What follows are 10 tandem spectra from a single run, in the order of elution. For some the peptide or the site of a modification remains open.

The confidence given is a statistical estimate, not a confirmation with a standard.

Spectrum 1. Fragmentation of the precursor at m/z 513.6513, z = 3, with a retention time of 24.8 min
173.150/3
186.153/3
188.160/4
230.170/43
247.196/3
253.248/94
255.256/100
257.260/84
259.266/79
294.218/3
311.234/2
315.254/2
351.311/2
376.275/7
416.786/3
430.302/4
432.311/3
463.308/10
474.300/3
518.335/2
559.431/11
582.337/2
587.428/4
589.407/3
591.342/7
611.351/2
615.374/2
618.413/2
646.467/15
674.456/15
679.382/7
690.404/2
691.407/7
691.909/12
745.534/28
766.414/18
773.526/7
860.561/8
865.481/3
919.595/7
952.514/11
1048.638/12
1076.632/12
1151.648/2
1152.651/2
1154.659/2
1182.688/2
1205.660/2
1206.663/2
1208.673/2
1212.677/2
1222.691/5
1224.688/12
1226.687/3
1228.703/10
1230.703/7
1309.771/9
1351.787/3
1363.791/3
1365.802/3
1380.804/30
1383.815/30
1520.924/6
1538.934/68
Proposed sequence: [+229.1629]-K[+229.1629]SVSSESK[+229.1629] (firm)
Peak labels: [(230.170, "whole tag"), (294.218, "b1++"), (376.275, "y1"), (463.308, "y2"), (474.300, "b5++"), (559.431, "a1"), (582.337, "b7++"), (587.428, "b1"), (646.467, "a2"), (674.456, "b2"), (679.382, "y4"), (745.534, "a3"), (766.414, "y5"), (773.526, "b3"), (860.561, "b4"), (865.481, "y6"), (952.514, "y7"), (1048.638, "a6"), (1076.632, "b6"), (1538.934, "prec")]

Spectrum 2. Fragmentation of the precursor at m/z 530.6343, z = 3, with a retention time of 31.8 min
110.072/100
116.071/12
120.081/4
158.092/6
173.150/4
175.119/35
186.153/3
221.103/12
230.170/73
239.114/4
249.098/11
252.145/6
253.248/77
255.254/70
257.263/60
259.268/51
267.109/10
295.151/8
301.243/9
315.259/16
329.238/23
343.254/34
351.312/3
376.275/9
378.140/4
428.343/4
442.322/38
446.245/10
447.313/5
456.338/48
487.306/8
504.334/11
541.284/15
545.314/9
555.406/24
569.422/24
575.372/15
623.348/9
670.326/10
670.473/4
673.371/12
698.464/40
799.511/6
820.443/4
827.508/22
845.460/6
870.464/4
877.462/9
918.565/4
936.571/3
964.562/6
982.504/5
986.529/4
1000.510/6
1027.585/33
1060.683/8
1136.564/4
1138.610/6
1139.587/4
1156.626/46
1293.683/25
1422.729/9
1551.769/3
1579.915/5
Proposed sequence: [+229.1629]-SEVQFGHAGAK[+229.1629] at M+1 (firm)
Peak labels: [(110.072, "immonium H"), (120.081, "immonium F"), (230.170, "whole tag"), (376.275, "y1"), (446.245, "b2"), (447.313, "y2"), (487.306, "y3-NH3"), (504.334, "y3"), (545.314, "b3"), (575.372, "y4"), (673.371, "b4"), (820.443, "b5"), (877.462, "b6")]

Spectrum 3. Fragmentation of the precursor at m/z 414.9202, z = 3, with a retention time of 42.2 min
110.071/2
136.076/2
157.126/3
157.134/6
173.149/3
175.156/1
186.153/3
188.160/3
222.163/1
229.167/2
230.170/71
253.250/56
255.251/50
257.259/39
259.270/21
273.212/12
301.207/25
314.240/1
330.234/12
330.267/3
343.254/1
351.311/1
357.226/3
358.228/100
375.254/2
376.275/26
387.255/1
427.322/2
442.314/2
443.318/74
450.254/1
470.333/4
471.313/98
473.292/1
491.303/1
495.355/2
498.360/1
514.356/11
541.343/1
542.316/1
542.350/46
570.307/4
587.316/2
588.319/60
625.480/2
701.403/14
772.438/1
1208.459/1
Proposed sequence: [+229.1629]-AGIALN[-17.0265]DK[+229.1629] (fair)
Peak labels: [(230.170, "whole tag"), (273.212, "a1"), (301.207, "b1"), (330.234, "a2"), (358.228, "b2"), (376.275, "y1"), (443.318, "a3"), (471.313, "b3"), (473.292, "y2-H2O"), (491.303, "y2"), (514.356, "a4"), (542.350, "b4"), (570.307, "y3-H2O"), (588.319, "y3"), (701.403, "y4"), (772.438, "y5")]

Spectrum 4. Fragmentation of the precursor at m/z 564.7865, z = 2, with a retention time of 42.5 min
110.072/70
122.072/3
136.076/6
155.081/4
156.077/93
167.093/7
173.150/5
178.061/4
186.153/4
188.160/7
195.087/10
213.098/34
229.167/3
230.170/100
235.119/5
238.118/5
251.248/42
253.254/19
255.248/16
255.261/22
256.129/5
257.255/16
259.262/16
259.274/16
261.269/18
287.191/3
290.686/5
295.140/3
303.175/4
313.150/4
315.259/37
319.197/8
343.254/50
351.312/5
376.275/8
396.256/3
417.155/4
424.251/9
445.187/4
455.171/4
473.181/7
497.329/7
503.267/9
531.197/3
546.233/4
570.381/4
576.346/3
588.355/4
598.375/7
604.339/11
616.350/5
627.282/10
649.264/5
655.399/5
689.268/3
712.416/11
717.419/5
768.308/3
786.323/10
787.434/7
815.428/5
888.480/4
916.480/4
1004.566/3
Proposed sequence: [+229.1629]-LPGTGGCTGH (good)
Peak labels: [(110.072, "immonium H"), (155.081, "int. PG"), (156.077, "y1"), (195.087, "y2-H2O"), (213.098, "y2"), (230.170, "whole tag"), (238.118, "int. PGT-H2O"), (256.129, "int. PGT"), (313.150, "int. PGTG"), (315.259, "a1"), (343.254, "b1"), (417.155, "y4"), (473.181, "int. PGTGGC"), (497.329, "b3"), (531.197, "y6"), (570.381, "a4"), (598.375, "b4"), (655.399, "b5"), (689.268, "y8"), (712.416, "b6"), (768.308, "y9-H2O"), (786.323, "y9"), (787.434, "a7"), (815.428, "b7"), (888.480, "a8"), (916.480, "b8")]

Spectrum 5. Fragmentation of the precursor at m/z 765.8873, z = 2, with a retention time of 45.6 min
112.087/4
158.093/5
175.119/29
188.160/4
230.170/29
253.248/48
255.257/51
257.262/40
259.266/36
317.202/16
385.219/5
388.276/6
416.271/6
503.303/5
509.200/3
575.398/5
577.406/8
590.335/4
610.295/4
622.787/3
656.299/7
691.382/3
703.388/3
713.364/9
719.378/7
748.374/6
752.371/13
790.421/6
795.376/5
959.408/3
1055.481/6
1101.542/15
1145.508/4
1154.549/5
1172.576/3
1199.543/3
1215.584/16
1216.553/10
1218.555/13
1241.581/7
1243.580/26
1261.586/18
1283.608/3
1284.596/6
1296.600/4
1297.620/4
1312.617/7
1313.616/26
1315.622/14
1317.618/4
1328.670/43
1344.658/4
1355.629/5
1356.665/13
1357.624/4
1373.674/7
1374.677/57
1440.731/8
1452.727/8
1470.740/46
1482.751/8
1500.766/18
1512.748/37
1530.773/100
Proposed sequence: [+229.1629]-SVSSESGPFNLR + a sodium ion in place of a proton (+21.982 Da) (site open) (tentative)
Peak labels: [(112.087, "immonium R-NH3"), (158.093, "y1-NH3"), (175.119, "y1"), (230.170, "whole tag"), (317.202, "b1"), (385.219, "y3-NH3"), (388.276, "a2"), (416.271, "b2"), (503.303, "b3"), (590.335, "b4"), (703.388, "y6"), (790.421, "y7"), (1215.584, "a10"), (1243.580, "b10"), (1328.670, "a11"), (1356.665, "b11"), (1530.773, "prec")]

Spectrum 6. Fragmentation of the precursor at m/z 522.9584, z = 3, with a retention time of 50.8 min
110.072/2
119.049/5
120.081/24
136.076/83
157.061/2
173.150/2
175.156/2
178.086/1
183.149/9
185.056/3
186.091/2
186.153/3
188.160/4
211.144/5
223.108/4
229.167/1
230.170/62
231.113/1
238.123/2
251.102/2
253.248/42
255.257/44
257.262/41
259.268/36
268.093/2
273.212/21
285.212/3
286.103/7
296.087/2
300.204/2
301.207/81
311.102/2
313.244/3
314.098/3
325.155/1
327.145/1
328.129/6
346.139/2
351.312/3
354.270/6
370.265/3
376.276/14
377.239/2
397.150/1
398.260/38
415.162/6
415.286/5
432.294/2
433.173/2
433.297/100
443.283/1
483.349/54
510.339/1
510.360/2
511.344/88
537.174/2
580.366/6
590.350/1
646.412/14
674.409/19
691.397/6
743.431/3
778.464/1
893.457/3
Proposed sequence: [+229.1629]-APIYSN[-17.0265]EFGK[+229.1629] (fair)
Peak labels: [(120.081, "immonium F"), (136.076, "immonium Y"), (157.061, "int. SN[-17.0265]-CO"), (183.149, "int. PI-CO"), (185.056, "int. SN[-17.0265]"), (211.144, "int. PI"), (223.108, "int. YS-CO"), (230.170, "whole tag"), (251.102, "int. YS"), (273.212, "a1"), (296.087, "int. SN[-17.0265]E-H2O"), (301.207, "b1"), (314.098, "int. SN[-17.0265]E"), (370.265, "a2"), (376.276, "y1"), (398.260, "b2"), (415.286, "y2-H2O"), (433.297, "y2"), (483.349, "a3"), (511.344, "b3"), (580.366, "y3"), (646.412, "a4"), (674.409, "b4"), (691.397, "y4-H2O"), (743.431, "b5-H2O"), (893.457, "y6")]

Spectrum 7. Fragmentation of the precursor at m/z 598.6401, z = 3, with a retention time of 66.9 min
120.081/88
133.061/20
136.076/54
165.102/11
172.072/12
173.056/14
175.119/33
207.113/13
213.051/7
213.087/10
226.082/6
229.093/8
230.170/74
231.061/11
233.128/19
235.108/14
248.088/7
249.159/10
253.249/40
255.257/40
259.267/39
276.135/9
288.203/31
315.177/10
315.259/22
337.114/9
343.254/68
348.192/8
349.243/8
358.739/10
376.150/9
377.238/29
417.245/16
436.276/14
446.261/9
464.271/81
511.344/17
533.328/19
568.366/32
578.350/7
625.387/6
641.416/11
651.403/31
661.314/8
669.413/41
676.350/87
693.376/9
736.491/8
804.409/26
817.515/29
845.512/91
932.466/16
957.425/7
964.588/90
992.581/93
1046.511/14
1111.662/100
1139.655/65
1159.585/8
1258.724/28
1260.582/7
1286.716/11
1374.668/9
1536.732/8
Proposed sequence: [+229.1629]-K[+229.1629]EEFFFPYDN (firm)
Peak labels: [(120.081, "immonium F"), (133.061, "y1"), (136.076, "immonium Y"), (230.170, "whole tag"), (231.061, "y2-NH3"), (248.088, "y2"), (358.739, "b2++"), (376.150, "int. PYD"), (817.515, "a3"), (845.512, "b3"), (964.588, "a4"), (992.581, "b4"), (1139.655, "b5"), (1258.724, "a6"), (1286.716, "b6")]

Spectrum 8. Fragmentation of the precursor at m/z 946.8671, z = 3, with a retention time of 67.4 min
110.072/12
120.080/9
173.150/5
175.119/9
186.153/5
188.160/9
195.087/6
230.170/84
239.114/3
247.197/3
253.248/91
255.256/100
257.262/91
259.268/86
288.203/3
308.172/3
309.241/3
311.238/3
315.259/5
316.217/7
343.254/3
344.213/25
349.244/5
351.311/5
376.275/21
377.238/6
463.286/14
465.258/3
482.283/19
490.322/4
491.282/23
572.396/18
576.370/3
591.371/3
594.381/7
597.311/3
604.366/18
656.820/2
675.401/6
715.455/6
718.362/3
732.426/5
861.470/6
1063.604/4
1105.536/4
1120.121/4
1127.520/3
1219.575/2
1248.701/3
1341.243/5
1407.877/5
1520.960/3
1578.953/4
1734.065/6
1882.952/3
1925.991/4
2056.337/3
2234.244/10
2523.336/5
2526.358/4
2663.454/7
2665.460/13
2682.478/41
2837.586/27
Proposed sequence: none found

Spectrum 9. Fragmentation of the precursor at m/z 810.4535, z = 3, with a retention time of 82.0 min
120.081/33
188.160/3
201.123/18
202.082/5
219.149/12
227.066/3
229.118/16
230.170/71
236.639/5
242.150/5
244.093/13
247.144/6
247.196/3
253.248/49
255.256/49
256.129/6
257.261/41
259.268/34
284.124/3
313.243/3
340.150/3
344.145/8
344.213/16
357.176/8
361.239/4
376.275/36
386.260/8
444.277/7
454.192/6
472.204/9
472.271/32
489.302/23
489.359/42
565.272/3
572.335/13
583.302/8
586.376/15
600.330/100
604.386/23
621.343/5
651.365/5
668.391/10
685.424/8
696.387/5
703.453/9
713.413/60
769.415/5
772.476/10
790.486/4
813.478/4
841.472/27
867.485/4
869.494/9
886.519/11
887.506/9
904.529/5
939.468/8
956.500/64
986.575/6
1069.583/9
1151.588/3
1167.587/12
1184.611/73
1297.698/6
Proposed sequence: none found

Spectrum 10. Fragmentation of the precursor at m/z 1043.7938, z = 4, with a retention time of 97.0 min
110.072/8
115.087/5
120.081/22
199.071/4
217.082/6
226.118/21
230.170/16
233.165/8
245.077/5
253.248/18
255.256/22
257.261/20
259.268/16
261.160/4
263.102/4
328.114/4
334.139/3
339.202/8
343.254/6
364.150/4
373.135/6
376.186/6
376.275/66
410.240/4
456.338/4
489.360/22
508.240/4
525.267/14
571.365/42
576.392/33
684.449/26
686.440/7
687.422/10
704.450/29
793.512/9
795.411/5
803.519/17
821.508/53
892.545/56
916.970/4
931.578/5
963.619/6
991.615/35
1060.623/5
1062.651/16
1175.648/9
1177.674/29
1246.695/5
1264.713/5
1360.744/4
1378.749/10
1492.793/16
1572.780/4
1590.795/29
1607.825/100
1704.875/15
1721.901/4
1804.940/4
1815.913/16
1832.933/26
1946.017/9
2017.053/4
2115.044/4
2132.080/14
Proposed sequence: [+229.1629]-LLN[+0.9840]LHAVADSNNDPQLADFIESEFLDEQVQSIK[+229.1629] (firm)
Peak labels: [(110.072, "immonium H"), (120.081, "immonium F"), (199.071, "int. ES-H2O"), (217.082, "int. ES"), (226.118, "int. PQ"), (230.170, "whole tag"), (233.165, "int. FI-CO"), (245.077, "int. DE"), (261.160, "int. FI"), (263.102, "int. DF"), (334.139, "int. ADF"), (339.202, "int. PQL"), (343.254, "b1"), (364.150, "int. SEF"), (373.135, "int. DEQ"), (376.186, "int. DFI"), (376.275, "y1"), (410.240, "int. PQLA"), (456.338, "b2"), (489.360, "y2"), (525.267, "int. PQLAD"), (571.365, "b3"), (576.392, "y3"), (684.449, "b4"), (686.440, "y4-H2O"), (687.422, "y4-NH3"), (704.450, "y4"), (793.512, "a5"), (795.411, "b13-H2O++"), (803.519, "y5"), (821.508, "b5"), (892.545, "b6"), (916.970, "b15++"), (931.578, "y6"), (963.619, "a7"), (991.615, "b7"), (1060.623, "y7"), (1062.651, "b8"), (1175.648, "y8"), (1177.674, "b9"), (1246.695, "b10-H2O"), (1264.713, "b10"), (1360.744, "b11-H2O"), (1378.749, "b11"), (1492.793, "b12"), (1590.795, "b13-NH3"), (1607.825, "b13"), (1704.875, "b14"), (1804.940, "a15"), (1815.913, "b15-NH3"), (1832.933, "b15"), (1946.017, "b16"), (2017.053, "b17"), (2115.044, "b18-NH3"), (2132.080, "b18")]

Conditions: The sample is from Lathyrus oleraceus subsp. oleraceus. Sample conditions: material: seed protein isolate. Digestion enzyme: trypsin. The measurements were made on Q Exactive.